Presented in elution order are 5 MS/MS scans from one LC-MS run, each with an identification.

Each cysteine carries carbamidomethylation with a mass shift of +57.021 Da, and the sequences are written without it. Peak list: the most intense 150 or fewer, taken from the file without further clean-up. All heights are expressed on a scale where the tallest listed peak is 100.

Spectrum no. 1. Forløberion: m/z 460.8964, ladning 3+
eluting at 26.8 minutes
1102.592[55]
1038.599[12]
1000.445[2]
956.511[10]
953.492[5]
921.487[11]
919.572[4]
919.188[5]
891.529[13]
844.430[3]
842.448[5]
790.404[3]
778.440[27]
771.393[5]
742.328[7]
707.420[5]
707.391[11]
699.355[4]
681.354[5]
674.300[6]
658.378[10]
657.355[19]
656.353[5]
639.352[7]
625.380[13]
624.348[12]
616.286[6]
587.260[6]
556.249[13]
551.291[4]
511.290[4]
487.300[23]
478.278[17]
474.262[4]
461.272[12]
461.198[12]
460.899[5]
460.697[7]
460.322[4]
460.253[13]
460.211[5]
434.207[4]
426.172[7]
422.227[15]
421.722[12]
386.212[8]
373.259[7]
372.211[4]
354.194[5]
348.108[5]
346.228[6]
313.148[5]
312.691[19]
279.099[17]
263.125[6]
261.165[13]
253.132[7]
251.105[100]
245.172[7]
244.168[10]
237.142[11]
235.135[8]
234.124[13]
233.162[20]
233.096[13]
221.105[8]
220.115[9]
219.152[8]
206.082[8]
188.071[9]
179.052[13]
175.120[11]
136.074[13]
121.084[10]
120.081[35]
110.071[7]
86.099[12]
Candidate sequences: {"DYFIAM(ox)HNVVR": "highly likely, 90%"}
Peak labels: 86.099 imm L/I, 110.071 imm H, 120.081 imm F, 121.084 imm F isotope, 136.074 imm Y, 175.120 y1, 251.105 a2, 279.099 b2, 373.259 y3, 421.722 y7++, 426.172 b3, 460.899 precursor+++, 487.300 y4, 771.393 y6, 778.440 y7-CH4SO, 842.448 y7, 1102.592 y9

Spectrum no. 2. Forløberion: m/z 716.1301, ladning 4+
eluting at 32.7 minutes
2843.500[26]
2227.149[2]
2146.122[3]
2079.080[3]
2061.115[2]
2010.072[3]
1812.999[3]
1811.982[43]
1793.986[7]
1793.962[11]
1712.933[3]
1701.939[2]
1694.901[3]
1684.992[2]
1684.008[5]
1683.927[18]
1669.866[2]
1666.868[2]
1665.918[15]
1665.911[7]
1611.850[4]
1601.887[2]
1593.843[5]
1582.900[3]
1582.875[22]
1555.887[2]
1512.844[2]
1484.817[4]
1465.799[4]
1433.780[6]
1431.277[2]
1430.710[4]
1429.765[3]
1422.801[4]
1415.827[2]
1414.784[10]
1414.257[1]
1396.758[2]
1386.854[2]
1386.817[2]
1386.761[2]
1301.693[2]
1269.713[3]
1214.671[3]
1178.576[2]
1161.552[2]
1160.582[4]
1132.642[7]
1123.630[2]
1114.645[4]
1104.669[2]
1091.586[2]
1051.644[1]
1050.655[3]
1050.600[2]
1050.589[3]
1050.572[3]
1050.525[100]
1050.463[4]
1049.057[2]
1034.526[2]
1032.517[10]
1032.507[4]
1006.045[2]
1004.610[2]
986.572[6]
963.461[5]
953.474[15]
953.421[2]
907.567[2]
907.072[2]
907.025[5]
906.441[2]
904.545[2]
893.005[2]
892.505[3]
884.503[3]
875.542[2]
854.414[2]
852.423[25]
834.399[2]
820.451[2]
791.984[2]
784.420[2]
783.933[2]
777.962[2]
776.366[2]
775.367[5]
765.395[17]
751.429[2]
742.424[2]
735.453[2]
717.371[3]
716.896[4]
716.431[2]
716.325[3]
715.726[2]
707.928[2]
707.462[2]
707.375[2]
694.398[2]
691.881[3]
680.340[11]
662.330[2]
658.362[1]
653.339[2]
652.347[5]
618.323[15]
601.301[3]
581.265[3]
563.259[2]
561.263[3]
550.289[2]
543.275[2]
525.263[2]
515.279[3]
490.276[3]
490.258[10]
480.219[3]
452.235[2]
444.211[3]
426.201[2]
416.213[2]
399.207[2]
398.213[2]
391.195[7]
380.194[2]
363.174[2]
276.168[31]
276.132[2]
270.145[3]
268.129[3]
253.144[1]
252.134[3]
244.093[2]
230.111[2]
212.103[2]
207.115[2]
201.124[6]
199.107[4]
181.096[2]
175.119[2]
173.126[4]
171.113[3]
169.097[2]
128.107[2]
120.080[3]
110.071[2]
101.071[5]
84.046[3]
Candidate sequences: {"VTGEGVHPTRPLGLPATQPTSFQVDTR": "almost certain, 99%"}
Peak labels: 84.046 imm E-H2O, 101.071 imm Q, 110.071 imm H, 120.080 imm F, 169.097 PA internal, 171.113 LG internal, 173.126 a2, 175.119 y1, 181.096 PT-H2O internal, 199.107 PT internal, 201.124 b2, 244.093 GEG internal, 252.134 PAT-H2O internal, 270.145 PAT internal, 276.168 y2, 380.194 b8-H2O++, 391.195 y3, 416.213 a5, 426.201 b5-H2O, 444.211 b5, 490.258 y4, 525.263 b6-H2O, 543.275 b6, 601.301 y5-NH3, 618.323 y5, 652.347 a7, 662.330 b7-H2O, 680.340 b7, 765.395 y6, 852.423 y7, 953.474 y8, 1032.507 y9-H2O, 1049.057 b21++, 1050.525 y9, 1091.586 y20++, 1160.582 y10-H2O, 1161.552 y10-NH3, 1178.576 y10, 1301.693 b13, 1396.758 b14-H2O, 1414.784 b14, 1430.710 y13-NH3, 1582.875 b16, 1665.911 b17-H2O, 1683.927 b17, 1793.962 b18-H2O, 1811.982 b18, 1812.999 b18 isotope, 2010.072 b20, 2079.080 b21-H2O, 2227.149 b22-NH3

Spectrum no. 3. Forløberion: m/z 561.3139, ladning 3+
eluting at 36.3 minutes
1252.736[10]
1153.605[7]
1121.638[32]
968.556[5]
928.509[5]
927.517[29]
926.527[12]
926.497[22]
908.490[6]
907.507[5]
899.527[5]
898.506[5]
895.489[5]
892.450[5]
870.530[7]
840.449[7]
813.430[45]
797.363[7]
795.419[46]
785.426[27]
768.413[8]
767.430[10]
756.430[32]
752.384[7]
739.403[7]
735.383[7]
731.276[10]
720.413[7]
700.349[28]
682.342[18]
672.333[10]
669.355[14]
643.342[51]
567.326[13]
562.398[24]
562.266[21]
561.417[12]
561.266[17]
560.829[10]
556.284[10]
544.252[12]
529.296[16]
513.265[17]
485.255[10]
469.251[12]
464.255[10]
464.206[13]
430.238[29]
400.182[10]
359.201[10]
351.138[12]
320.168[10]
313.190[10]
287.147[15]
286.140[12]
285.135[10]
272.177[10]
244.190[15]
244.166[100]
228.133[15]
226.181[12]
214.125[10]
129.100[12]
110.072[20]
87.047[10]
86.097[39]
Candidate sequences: {"AFLHSGSLILNVADPK": "almost certain, 99%"}
Peak labels: 86.097 imm L/I, 110.072 imm H, 129.100 y1-H2O, 228.133 LN internal, 244.166 y2, 286.140 VAD internal, 400.182 NVAD internal, 469.251 b4, 529.296 y5, 556.284 b5, 643.342 y6, 682.342 b7-H2O, 700.349 b7, 739.403 y7-NH3, 756.430 y7, 768.413 b15++, 785.426 a8, 795.419 b8-H2O, 813.430 b8, 908.490 b9-H2O, 926.497 b9

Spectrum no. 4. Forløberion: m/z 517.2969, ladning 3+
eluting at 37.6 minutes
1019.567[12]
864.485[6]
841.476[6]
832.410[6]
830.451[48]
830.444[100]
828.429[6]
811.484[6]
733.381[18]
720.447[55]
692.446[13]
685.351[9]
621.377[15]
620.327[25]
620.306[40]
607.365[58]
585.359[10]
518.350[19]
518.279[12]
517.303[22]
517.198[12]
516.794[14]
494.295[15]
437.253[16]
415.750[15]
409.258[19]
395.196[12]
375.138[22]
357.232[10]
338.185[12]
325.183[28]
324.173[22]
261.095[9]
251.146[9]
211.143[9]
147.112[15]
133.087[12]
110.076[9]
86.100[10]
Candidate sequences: {"VSHLLGIPLNEMVK": "highly likely, 90%"}
Peak labels: 147.112 y1, 211.143 IP internal, 324.173 b3, 338.185 SHL internal, 409.258 b8++, 437.253 b4, 517.303 precursor+++, 607.365 b6, 620.306 y5, 692.446 a7, 720.447 b7, 733.381 y6, 830.444 y7

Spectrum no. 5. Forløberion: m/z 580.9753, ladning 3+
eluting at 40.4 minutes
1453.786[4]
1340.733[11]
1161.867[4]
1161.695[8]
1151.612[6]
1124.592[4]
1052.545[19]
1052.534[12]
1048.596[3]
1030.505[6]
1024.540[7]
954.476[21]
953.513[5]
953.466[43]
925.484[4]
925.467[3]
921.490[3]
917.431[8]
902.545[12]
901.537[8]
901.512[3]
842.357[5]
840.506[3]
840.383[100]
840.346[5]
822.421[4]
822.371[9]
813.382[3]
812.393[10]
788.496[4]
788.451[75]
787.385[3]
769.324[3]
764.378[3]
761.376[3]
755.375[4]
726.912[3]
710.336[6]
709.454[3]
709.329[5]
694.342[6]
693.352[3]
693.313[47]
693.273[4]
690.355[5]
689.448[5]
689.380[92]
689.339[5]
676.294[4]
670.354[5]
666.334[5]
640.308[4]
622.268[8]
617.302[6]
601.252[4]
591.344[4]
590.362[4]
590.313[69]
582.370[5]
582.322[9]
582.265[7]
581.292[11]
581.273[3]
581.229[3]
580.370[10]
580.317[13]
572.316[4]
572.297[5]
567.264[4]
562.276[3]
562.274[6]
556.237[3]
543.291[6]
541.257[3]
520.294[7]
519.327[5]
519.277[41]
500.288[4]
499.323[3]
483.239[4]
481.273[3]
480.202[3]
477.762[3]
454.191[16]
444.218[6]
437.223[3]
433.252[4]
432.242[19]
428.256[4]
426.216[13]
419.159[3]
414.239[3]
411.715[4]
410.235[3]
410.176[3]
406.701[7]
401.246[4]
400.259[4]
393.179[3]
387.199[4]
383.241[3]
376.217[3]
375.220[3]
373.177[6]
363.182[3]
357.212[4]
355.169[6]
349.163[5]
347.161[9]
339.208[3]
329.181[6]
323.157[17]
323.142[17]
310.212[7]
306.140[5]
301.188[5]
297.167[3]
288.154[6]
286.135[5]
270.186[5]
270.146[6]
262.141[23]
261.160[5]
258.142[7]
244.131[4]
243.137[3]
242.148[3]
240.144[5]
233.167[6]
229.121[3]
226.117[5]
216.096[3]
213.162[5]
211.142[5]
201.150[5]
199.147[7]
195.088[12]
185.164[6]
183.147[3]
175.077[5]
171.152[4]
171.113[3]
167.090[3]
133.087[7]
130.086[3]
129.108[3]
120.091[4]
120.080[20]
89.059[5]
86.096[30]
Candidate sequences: {"GHQMPAAFLVVASGLDK": "almost certain, 99%"}
Peak labels: 86.096 imm L/I, 120.080 imm F, 130.086 y1-NH3, 167.090 a2, 171.113 VA internal, 185.164 LV-CO internal, 195.088 b2, 213.162 LV internal, 216.096 ASG internal, 233.167 FL-CO internal, 244.131 y2-H2O, 261.160 FL internal, 262.141 y2, 323.142 b3, 329.181 ASGL internal, 347.161 b7++, 357.212 y3-H2O, 375.220 y3, 414.239 y4-H2O, 432.242 y4, 454.191 b4, 500.288 PAAFL internal, 519.277 y5, 572.297 y6-H2O, 590.313 y6, 622.268 b6, 676.294 b7-NH3, 689.380 y7, 693.313 b7, 788.451 y8, 822.371 b8-H2O, 840.383 b8, 901.537 y9, 925.467 a9, 953.466 b9, 954.476 b9 isotope, 1024.540 a10, 1048.596 y10, 1052.534 b10, 1151.612 b11

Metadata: Organism of origin: Schistosoma haematobium. Enzymatic digestion was performed using trypsin. Instrument for these spectra: TripleTOF 5600.